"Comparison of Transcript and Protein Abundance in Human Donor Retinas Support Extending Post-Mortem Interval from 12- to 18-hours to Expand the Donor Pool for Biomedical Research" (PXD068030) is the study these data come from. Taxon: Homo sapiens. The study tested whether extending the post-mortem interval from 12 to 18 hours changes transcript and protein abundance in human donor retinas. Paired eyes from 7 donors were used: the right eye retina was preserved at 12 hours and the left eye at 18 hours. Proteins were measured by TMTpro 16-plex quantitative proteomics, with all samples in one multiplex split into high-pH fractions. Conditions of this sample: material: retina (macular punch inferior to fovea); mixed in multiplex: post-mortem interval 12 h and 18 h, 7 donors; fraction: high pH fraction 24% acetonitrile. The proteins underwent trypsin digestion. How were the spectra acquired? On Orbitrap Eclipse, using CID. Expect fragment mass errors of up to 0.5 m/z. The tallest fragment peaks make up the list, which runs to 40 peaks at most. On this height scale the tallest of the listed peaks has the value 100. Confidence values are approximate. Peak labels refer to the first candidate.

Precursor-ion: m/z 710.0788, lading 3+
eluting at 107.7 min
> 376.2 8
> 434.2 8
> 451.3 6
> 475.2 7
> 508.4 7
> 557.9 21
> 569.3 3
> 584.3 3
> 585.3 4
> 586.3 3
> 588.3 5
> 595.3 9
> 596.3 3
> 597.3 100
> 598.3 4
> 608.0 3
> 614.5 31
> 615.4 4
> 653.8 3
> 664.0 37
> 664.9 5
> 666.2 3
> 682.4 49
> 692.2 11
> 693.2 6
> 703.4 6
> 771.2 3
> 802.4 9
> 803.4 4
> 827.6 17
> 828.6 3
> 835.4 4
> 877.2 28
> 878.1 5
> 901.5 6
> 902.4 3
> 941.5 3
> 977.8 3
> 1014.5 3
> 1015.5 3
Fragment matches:
376.2  y3
475.2  y4
588.3  y5
703.4  y6
802.4  y7
901.5  y8
451.3  y8^2
1014.5  y9
434.2  b1
1015.5  b6
614.5  b8^2
664.0  b9^2
827.6  b12^2
877.2  b13^2
803.4  y7 M+1
902.4  y8 M+1
Candidates:
1. (tmtpro)-ELPLEEVLVVDLVNSR [90%]
Modified residues: a TMTpro tag on the N-terminus
Formula: C89[13C]7H163N21[15N]2O30
Calculated mass: 2127.2112 Da
Intensity explained: 41%
Bonds covered: 9 of 15
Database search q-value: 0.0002
Protein match: DENN domain-containing protein 2A (DENND2A, Q9ULE3)
Neutral mass: 2127.215 Da